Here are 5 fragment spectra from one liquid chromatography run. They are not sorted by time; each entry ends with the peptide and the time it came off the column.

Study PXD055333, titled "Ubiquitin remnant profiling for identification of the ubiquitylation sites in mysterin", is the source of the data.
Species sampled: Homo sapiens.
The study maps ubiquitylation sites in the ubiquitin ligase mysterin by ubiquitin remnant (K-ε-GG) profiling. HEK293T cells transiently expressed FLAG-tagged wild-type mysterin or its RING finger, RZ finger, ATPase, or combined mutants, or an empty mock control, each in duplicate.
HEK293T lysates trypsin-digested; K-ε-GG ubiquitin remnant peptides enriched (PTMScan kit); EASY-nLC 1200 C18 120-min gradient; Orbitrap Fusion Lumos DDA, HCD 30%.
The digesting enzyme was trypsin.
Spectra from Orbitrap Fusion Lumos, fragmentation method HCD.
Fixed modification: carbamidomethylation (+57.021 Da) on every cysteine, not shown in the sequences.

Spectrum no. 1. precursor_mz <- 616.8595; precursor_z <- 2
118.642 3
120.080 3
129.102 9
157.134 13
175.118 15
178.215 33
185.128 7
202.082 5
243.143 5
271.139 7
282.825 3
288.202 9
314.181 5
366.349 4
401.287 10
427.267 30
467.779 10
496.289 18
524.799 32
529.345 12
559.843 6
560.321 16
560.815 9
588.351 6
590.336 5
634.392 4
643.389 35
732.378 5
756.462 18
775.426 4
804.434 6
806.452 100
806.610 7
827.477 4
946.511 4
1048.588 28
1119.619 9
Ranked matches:
  LAK(gg)YNQLLR	near certain
Labelled peaks:
175.118 y(1)
288.202 y(2)
401.287 y(3)
529.345 y(4)
643.389 y(5)
806.452 y(6)
1048.588 y(7)
524.799 y(7)(2+)
1119.619 y(8)
560.321 y(8)(2+)
185.128 b(2)
427.267 b(3)
590.336 b(4)
157.134 a(2)
314.181 internal AK(gg)
Elution time: 49.8 minutes

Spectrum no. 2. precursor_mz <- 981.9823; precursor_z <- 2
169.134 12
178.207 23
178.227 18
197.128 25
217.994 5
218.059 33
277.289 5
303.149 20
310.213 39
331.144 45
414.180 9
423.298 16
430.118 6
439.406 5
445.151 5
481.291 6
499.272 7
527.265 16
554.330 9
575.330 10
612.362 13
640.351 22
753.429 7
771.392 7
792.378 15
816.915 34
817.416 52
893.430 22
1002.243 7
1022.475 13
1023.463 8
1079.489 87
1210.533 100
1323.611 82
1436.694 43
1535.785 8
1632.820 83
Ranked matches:
  CGIPVIIMGETGCGK(gg)TR	near certain
Labelled peaks:
575.330 y(4)
792.378 y(6)
893.430 y(7)
1022.475 y(8)
1079.489 y(9)
1210.533 y(10)
1323.611 y(11)
1436.694 y(12)
1535.785 y(13)
1632.820 y(14)
816.915 y(14)(2+)
218.059 b(2)
331.144 b(3)
527.265 b(5)
640.351 b(6)
753.429 b(7)
303.149 a(3)
499.272 a(5)
169.134 internal PV-CO
197.128 internal PV
310.213 internal IPV
423.298 internal IPVI
817.416 y(14)(2+) iso1
Elution time: 67.3 minutes

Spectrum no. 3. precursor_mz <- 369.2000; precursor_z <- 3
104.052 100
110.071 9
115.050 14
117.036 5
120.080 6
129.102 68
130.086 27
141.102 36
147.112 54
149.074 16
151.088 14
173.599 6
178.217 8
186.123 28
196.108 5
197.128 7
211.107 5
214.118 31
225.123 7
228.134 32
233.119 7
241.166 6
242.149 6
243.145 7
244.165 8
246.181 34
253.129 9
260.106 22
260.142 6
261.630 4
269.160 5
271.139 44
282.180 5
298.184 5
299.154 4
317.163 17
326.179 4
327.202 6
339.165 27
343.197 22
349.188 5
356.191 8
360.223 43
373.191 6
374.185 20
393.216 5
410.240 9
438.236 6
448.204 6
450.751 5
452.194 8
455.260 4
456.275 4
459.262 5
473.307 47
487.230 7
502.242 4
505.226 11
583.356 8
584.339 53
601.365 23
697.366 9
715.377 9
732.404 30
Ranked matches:
  MK(gg)MQLNVK	near certain
Labelled peaks:
147.112 y(1)
246.181 y(2)
360.223 y(3)
473.307 y(4)
601.365 y(5)
732.404 y(6)
374.185 b(2)
505.226 b(3)
129.102 y(1)-H2O
130.086 y(1)-NH3
343.197 y(3)-NH3
584.339 y(5)-NH3
715.377 y(6)-NH3
186.123 internal NV-CO
214.118 internal NV
228.134 internal LN
242.149 internal QL
260.106 internal MQ
327.202 internal LNV
356.191 internal QLN
373.191 internal MQL
455.260 internal QLNV
487.230 internal MQLN
502.242 internal K(gg)MQ
104.052 imm. M
Elution time: 45.5 minutes

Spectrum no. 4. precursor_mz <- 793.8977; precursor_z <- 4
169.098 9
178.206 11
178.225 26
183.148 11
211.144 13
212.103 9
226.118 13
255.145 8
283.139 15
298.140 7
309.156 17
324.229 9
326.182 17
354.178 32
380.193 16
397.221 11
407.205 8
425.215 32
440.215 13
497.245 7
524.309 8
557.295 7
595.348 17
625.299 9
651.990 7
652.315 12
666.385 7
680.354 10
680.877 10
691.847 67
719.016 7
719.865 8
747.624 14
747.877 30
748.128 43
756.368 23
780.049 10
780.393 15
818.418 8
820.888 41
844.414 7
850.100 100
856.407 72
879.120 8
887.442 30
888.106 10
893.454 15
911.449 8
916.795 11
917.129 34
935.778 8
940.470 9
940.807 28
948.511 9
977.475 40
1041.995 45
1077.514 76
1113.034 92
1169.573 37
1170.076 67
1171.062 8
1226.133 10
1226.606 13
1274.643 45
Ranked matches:
  AGGPAAAEPLLAAEK(gg)AEEPGDRPAEEWLGR	near certain
Labelled peaks:
557.295 y(9)(2+)
691.847 y(12)(2+)
756.368 y(13)(2+)
820.888 y(14)(2+)
856.407 y(15)(2+)
977.475 y(16)(2+)
651.990 y(16)(3+)
1041.995 y(17)(2+)
1077.514 y(18)(2+)
1113.034 y(19)(2+)
1169.573 y(20)(2+)
780.049 y(20)(3+)
1274.643 y(22)(2+)
850.100 y(22)(3+)
916.795 y(24)(3+)
940.470 y(25)(3+)
747.624 y(27)(4+)
283.139 b(4)
354.178 b(5)
425.215 b(6)
625.299 b(8)
948.511 b(11)
407.205 b(6)-H2O
887.442 b(18)-NH3(2+)
255.145 a(4)
326.182 a(5)
397.221 a(6)
169.098 internal PA
183.148 internal PL-CO
211.144 internal PL
212.103 internal GGP
226.118 internal GPA
298.140 internal AEP
324.229 internal PLL
440.215 internal PAAAE
595.348 internal PLLAAE
747.877 y(27)(4+) iso1
748.128 y(27)(4+) iso2
917.129 y(24)(3+) iso1
940.807 y(25)(3+) iso1
1170.076 y(20)(2+) iso1
Elution time: 77.1 minutes

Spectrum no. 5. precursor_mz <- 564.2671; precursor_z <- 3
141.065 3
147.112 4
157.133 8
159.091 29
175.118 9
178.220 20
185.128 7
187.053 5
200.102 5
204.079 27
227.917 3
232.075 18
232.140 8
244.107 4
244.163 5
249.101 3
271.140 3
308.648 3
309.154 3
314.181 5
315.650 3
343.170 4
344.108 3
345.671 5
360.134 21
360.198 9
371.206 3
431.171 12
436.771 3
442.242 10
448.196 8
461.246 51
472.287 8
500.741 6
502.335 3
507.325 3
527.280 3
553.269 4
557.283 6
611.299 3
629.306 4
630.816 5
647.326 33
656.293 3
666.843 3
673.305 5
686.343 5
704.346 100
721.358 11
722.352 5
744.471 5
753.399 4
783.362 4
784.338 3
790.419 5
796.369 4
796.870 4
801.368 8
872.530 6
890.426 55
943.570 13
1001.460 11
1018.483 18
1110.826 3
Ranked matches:
  CAQAK(gg)QWGWTQGR	near certain
Labelled peaks:
175.118 y(1)
232.140 y(2)
360.198 y(3)
461.246 y(4)
647.326 y(5)
704.346 y(6)
890.426 y(7)
1018.483 y(8)
630.816 y(9)(2+)
232.075 b(2)
360.134 b(3)
431.171 b(4)
673.305 b(5)
801.368 b(6)
343.170 y(3)-NH3
315.650 y(5)-NH3(2+)
1001.460 y(8)-NH3
500.741 y(8)-H2O(2+)
721.358 y(11)-H2O(2+)
783.362 b(6)-H2O
784.338 b(6)-NH3
204.079 a(2)
200.102 internal AQ
244.107 internal WG
271.140 internal AQA
314.181 internal AK(gg)
371.206 internal K(gg)Q
442.242 internal QAK(gg)
557.283 internal K(gg)QW
159.091 imm. W
Elution time: 48.5 minutes